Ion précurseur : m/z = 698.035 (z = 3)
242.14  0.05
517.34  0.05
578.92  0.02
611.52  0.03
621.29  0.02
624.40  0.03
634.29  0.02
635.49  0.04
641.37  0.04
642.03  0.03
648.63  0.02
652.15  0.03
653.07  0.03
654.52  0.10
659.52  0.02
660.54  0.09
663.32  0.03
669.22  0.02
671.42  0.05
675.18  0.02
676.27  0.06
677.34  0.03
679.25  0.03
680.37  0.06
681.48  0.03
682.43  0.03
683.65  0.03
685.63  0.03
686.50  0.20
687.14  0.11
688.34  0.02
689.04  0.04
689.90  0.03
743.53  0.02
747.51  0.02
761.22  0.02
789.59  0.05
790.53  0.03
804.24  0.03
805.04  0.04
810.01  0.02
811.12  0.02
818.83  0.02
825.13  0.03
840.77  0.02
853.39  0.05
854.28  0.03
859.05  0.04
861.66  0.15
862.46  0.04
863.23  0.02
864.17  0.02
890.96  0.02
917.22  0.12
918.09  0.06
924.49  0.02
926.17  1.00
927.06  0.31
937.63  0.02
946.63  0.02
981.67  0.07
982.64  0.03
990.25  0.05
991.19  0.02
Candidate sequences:
  LQENSDAIREFLSLEVTK, probability 0.65
  LQENSDALREFLSLEVTK, probability 0.30
I/L variants: identical fragment masses.
Precursor neutral mass: 2091.083 Da
Fragment ions for the leading candidate:
242.14 b2
578.92 b10^2+
654.52 y17-18^3+
660.54 y17^3+
669.22 b6-18
676.27 y6
677.34 y6 isotope
687.14 b6
861.66 y15^2+
917.22 y16-18^2+
926.17 y16^2+

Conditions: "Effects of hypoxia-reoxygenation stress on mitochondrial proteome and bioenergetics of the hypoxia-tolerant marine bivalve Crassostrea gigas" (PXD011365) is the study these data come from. The biological source of the sample is Magallana gigas. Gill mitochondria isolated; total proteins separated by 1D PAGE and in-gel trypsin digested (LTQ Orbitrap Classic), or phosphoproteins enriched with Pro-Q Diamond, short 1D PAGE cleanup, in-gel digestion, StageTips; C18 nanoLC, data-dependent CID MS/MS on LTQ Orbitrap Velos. Enzymatic digestion was performed using trypsin. Fragment m/z values are accurate only to about 0.5.